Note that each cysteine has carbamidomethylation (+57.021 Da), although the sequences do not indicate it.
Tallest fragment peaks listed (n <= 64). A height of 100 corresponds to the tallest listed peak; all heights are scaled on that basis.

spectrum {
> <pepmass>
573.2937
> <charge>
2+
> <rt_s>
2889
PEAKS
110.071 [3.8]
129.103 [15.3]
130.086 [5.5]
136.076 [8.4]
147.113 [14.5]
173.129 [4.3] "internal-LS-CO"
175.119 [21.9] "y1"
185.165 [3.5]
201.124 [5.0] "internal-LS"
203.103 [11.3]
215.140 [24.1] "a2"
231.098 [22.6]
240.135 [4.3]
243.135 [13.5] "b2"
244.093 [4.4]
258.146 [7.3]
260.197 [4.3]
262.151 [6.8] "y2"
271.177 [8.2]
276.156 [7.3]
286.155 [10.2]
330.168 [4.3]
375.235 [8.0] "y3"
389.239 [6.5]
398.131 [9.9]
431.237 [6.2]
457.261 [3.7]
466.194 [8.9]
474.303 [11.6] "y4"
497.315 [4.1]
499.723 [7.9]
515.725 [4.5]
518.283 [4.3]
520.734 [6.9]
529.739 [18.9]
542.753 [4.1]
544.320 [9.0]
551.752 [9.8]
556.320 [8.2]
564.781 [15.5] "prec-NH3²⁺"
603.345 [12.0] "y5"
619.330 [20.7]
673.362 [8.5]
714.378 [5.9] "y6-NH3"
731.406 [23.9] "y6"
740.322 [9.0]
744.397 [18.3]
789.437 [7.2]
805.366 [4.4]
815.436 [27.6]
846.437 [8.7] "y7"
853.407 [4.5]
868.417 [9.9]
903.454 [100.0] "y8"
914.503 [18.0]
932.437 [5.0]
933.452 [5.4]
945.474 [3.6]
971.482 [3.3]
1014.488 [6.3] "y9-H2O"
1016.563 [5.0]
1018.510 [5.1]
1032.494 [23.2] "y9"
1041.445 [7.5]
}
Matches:
1) LEGDQEVLSR	confident
Molecular formula: C47H80N14O19; Theoretical neutral mass: 1144.5724 Da; Precursor error: +0.4 ppm; Explained intensity: 41%; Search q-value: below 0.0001; Source protein: Coiled-coil domain-containing protein 40 (g.30339, A0A1B6F188); Observed mass: 1144.573 Da; Residues the ladder does not order: none
Looks chimeric with: QDNGITEIEK, charge 2, m/z 573.79; its peaks: 147.113 (y1), 244.093 (b2), 276.156 (y2), 389.239 (y3), 518.283 (y4), 619.330 (y5), 789.437 (y7), 1018.510 (y9)

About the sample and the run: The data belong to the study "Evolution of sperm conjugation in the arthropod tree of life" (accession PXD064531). Protease: trypsin. Spectra were acquired on Orbitrap Fusion Lumos.